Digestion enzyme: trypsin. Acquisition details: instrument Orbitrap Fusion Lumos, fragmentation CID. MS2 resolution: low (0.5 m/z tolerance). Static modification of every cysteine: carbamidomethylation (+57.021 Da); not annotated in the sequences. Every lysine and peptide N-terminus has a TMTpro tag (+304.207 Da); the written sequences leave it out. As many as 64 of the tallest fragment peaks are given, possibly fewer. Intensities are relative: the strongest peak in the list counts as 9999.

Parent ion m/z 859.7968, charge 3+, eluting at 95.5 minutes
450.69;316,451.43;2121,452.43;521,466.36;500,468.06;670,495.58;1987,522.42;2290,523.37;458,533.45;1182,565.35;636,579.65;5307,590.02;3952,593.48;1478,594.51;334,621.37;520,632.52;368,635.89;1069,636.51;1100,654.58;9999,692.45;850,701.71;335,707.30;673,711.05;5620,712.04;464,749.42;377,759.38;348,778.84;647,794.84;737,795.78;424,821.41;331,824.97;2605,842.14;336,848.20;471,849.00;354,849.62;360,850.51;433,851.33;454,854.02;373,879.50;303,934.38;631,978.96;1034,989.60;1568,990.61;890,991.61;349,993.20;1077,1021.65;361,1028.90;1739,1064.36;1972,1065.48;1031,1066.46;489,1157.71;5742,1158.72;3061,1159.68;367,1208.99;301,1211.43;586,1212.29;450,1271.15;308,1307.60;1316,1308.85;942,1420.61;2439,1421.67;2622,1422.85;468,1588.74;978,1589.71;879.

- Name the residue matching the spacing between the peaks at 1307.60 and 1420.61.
  Taking the difference yields 113.01, in agreement with leucine or isoleucine (L/I), residue mass 113.08.

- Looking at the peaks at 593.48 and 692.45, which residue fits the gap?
  With a residue mass of 99.07, valine (V) matches the gap of 98.97.

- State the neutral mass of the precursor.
  By the relation M = (m/z − 1.00728) × 3, M is 2576.369 Da.

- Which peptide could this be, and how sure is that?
  QQDEEMLELPAPAEVAAK
Confidence: 0.99

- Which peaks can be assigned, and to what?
  451.43 (y1); 522.42 (y2); 593.48 (y3); 692.45 (y4); 821.41 (y5); 989.60 (y7); 495.58 (y7++); 1157.71 (y9); 579.65 (y9++); 635.89 (y10++); 590.02 (b7++); 1307.60 (b8); 654.58 (b8++); 1420.61 (b9); 711.05 (b9++); 759.38 (b10++); 1588.74 (b11); 794.84 (b11++); 993.20 (b15++); 1028.90 (b16++); 533.45 (b6++ or a2); 1064.36 (b17++ or y17-H2O++); 452.43 (y1 iso1); 523.37 (y2 iso1); 594.51 (y3 iso1); 990.61 (y7 iso1); 1158.72 (y9 iso1); 1421.67 (b9 iso1); 1589.71 (b11 iso1)

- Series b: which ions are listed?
  b7, b8, b9, b10, b11, b15 and b16.

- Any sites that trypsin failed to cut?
  None present.